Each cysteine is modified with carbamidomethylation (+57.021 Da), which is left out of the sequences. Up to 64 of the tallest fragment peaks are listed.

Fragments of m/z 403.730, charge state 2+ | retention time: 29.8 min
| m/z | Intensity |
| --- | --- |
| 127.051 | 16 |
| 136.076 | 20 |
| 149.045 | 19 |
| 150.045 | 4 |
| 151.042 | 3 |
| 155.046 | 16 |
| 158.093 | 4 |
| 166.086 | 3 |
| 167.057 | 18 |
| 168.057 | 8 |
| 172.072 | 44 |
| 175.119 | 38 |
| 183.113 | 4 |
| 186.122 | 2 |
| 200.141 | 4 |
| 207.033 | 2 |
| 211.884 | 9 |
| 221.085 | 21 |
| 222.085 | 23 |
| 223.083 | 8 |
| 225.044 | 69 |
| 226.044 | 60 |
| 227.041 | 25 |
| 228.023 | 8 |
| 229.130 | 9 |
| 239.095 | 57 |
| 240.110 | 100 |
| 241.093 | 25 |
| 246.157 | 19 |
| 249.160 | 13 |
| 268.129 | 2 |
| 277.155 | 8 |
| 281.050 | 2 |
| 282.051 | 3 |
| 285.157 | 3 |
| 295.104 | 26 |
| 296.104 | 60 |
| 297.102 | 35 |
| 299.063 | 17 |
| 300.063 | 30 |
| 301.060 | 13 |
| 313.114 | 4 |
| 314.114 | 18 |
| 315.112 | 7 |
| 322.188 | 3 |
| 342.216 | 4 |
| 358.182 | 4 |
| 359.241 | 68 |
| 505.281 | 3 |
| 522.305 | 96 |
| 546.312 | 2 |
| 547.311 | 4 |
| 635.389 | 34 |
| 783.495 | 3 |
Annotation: Imm-Y = 136.076, b2-NH3 = 155.046, y1-NH3 = 158.093, b2 = 172.072, y1 = 175.119, y2-NH3 = 229.130, y2 = 246.157, b3-NH3 = 268.129, b3 = 285.157, y3-NH3 = 342.216, y3 = 359.241, y4-NH3 = 505.281, y4 = 522.305, y5 = 635.389
Assignment: GNIYLAR - 99%
Explained intensity: 33%
Bond coverage: 5 of 6
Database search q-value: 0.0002
Organism: Brucella abortus
Precursor neutral mass: 805.445 Da
Residues the ladder does not order: G1-N2

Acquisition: Sample species: Brucella abortus. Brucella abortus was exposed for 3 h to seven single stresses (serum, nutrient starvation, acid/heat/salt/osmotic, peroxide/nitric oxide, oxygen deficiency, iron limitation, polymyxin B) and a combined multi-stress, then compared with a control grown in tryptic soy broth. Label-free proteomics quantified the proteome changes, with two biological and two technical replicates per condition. Sample details: strain: 104-M; material: cells. The protease used was trypsin. Source instrument: Q Exactive.